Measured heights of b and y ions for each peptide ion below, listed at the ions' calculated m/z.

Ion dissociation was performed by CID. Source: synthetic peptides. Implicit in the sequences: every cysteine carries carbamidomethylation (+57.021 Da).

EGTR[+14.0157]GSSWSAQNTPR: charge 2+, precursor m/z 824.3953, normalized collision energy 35
<peaks>
[272.1717,2] "y2"
[373.2194,2] "y3"
[458.2358,1] "b4"
[487.2623,5] "y4"
[515.2573,2] "b5"
[567.2703,12] "y10^2+"
[602.2892,43] "b6"
[615.3209,4] "y5"
[638.2892,6] "b12^2+"
[680.8395,2] "y12^2+"
[686.3580,5] "y6"
[688.8131,3] "b13^2+"
[689.3213,2] "b7"
[731.3633,22] "y13^2+"
[759.8740,100] "y14^2+"
[773.3900,8] "y7"
[875.4006,3] "b8"
[959.4694,5] "y8"
[962.4326,1] "b9"
[1033.4697,2] "b10"
[1046.5013,5] "y9"
[1133.5334,6] "y10"
[1161.5283,3] "b11"
[1190.5549,19] "y11"
[1275.5713,3] "b12"
[1376.6189,5] "b13"
</peaks>

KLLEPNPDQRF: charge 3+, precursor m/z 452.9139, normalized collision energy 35
<peaks>
[242.1863,1] "b2"
[331.6665,100] "y5^2+"
[348.2080,25] "b6^2+"
[355.2704,7] "b3"
[388.6879,2] "y6^2+"
[437.2143,13] "y7^2+"
[484.3130,17] "b4"
[501.7356,3] "y8^2+"
[565.2729,4] "y4"
[581.3657,3] "b5"
[596.3276,3] "b10^2+"
[662.3256,32] "y5"
[695.4086,28] "b6"
</peaks>

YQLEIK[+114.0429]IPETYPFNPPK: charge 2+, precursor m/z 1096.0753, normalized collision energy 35
<peaks>
[341.2183,4] "y3"
[405.2133,2] "b3"
[455.2613,1] "y4"
[534.2559,5] "b4"
[602.3297,2] "y5"
[647.3399,10] "b5"
[699.3824,10] "y6"
[829.4510,2] "y13^2+"
[862.4457,4] "y7"
[889.4778,10] "b6"
[893.9724,1] "y14^2+"
[950.5144,2] "y15^2+"
[963.4935,4] "y8"
[974.4962,2] "b15^2+"
[1002.5618,36] "b7"
[1189.5887,100] "y10"
[1228.6572,1] "b9"
[1302.6729,23] "y11"
[1329.7048,2] "b10"
[1492.7682,6] "b11"
[1544.8108,13] "y12"
[1657.8948,4] "y13"
[1786.9374,1] "y14"
[1850.9324,6] "b14"
</peaks>

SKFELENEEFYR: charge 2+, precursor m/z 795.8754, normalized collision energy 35
<peaks>
[338.1823,11] "y2"
[363.2027,14] "b3"
[429.1931,2] "y6^2+"
[485.2507,28] "y3"
[492.2453,13] "b4"
[493.7143,2] "y7^2+"
[550.2563,1] "y8^2+"
[605.3293,18] "b5"
[614.2933,33] "y4"
[688.3119,5] "y10^2+"
[734.3719,22] "b6"
[743.3359,26] "y5"
[752.3594,14] "y11^2+"
[848.4149,5] "b7"
[857.3788,75] "y6"
[977.4575,10] "b8"
[986.4214,96] "y7"
[1099.5055,83] "y8"
[1106.5000,12] "b9"
[1228.5481,59] "y9"
[1253.5685,8] "b10"
[1375.6165,100] "y10"
[1416.6318,8] "b11"
</peaks>

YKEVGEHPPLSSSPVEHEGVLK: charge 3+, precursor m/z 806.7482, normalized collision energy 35
<peaks>
[260.1969,1] "y2"
[260.6419,1] "b4^2+"
[292.1656,3] "b2"
[341.6978,2] "y6^2+"
[359.2653,1] "y3"
[406.2191,2] "y7^2+"
[416.2867,3] "y4"
[421.2082,4] "b3"
[455.7533,2] "y8^2+"
[470.7298,2] "b8^2+"
[504.2797,11] "y9^2+"
[519.2562,2] "b9^2+"
[520.2766,3] "b4"
[545.3293,2] "y5"
[547.7957,2] "y10^2+"
[575.7982,1] "b10^2+"
[577.2980,3] "b5"
[591.3117,2] "y11^2+"
[619.3142,5] "b11^2+"
[634.8277,3] "y12^2+"
[662.8303,3] "b12^2+"
[682.3882,9] "y6"
[691.3698,6] "y13^2+"
[706.3406,14] "b6"
[739.8961,5] "y14^2+"
[754.8726,4] "b14^2+"
[788.4225,100] "y15^2+"
[811.4308,2] "y7"
[843.3995,17] "b7"
[856.9520,11] "y16^2+"
[868.9282,4] "b16^2+"
[910.4993,5] "y8"
[921.4733,4] "y17^2+"
[937.4576,6] "b17^2+"
[940.4523,3] "b8"
[949.9839,14] "y18^2+"
[999.5182,22] "y19^2+"
[1001.9789,9] "b18^2+"
[1007.5520,18] "y9"
[1030.4896,3] "b19^2+"
[1037.5051,2] "b9"
[1064.0394,48] "y20^2+"
[1080.0238,7] "b20^2+"
[1094.5841,5] "y10"
[1128.0869,4] "y21^2+"
[1136.5659,15] "b21^2+"
[1150.5891,2] "b10"
[1181.6161,4] "y11"
[1237.6212,2] "b11"
[1268.6481,1] "y12"
[1324.6532,1] "b12"
[1411.6852,3] "b13"
[1478.7849,2] "y14"
[1575.8376,2] "y15"
</peaks>

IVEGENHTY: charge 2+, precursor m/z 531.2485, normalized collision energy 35
<peaks>
[182.0812,2] "y1"
[213.1598,26] "b2"
[283.1288,1] "y2"
[342.2024,6] "b3"
[420.1878,1] "y3"
[425.1723,4] "y7^2+"
[440.7116,7] "b8^2+"
[474.7065,4] "y8^2+"
[663.2733,3] "y5"
[720.2947,28] "y6"
[779.3682,2] "b7"
[849.3373,100] "y7"
[880.4159,3] "b8"
[948.4058,5] "y8"
</peaks>

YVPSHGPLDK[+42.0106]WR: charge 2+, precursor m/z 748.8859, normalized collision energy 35
<peaks>
[525.7776,11] "y8^2+"
[531.3038,5] "y3"
[569.2936,1] "y9^2+"
[584.2827,2] "b5"
[617.8200,100] "y10^2+"
[641.3042,1] "b6"
[646.3307,1] "y4"
[667.3542,1] "y11^2+"
[856.4676,4] "y6"
[913.4890,11] "y7"
[966.4680,2] "b9"
[1050.5480,2] "y8"
[1137.5800,1] "y9"
[1234.6327,3] "y10"
</peaks>

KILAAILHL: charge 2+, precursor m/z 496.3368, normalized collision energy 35
<peaks>
[242.1863,11] "b2"
[269.1608,26] "y2"
[355.2704,8] "b3"
[382.2449,17] "y3"
[426.3075,7] "b4"
[430.7895,100] "b8^2+"
[432.2893,4] "y8^2+"
[566.3661,17] "y5"
[610.4286,12] "b6"
[637.4032,31] "y6"
[723.5127,38] "b7"
[750.4872,93] "y7"
[860.5717,3] "b8"
[863.5713,58] "y8"
</peaks>

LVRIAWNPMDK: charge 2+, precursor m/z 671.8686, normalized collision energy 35
<peaks>
[213.1598,2] "b2"
[262.1397,14] "y2"
[369.2609,8] "b3"
[370.2343,4] "b6^2+"
[393.1802,5] "y3"
[427.2558,6] "b7^2+"
[431.1998,3] "y7^2+"
[475.7822,7] "b8^2+"
[482.3449,4] "b4"
[490.2330,46] "y4"
[541.3024,2] "b9^2+"
[553.3820,11] "b5"
[565.7924,3] "y9^2+"
[598.8159,4] "b10^2+"
[604.2759,15] "y5"
[615.3266,7] "y10^2+"
[739.4614,27] "b6"
[790.3552,8] "y6"
[853.5043,100] "b7"
[861.3923,6] "y7"
[950.5571,2] "b8"
[974.4764,7] "y8"
[1081.5975,27] "b9"
[1196.6245,32] "b10"
</peaks>

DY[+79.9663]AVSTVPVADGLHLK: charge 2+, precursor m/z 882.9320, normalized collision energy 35
<peaks>
[359.0639,6] "b2"
[397.2558,3] "y3"
[430.1010,12] "b3"
[475.2769,1] "y9^2+"
[510.3398,1] "y4"
[524.8111,1] "y10^2+"
[529.1694,8] "b4"
[567.3613,9] "y5"
[575.3350,1] "y11^2+"
[616.2014,2] "b5"
[618.8510,2] "y12^2+"
[668.3852,2] "y13^2+"
[682.3882,18] "y6"
[703.9037,3] "y14^2+"
[717.2491,7] "b6"
[753.4254,14] "y7"
[809.8793,6] "b15^2+"
[816.3175,18] "b7"
[825.4186,13] "y15^2+"
[852.4938,5] "y8"
[913.3703,1] "b8"
[949.5466,100] "y9"
[1012.4387,2] "b9"
[1048.6150,13] "y10"
[1083.4758,5] "b10"
[1149.6626,7] "y11"
[1198.5028,3] "b11"
[1236.6947,19] "y12"
[1335.7631,3] "y13"
[1505.6672,3] "b14"
[1618.7512,1] "b15"
</peaks>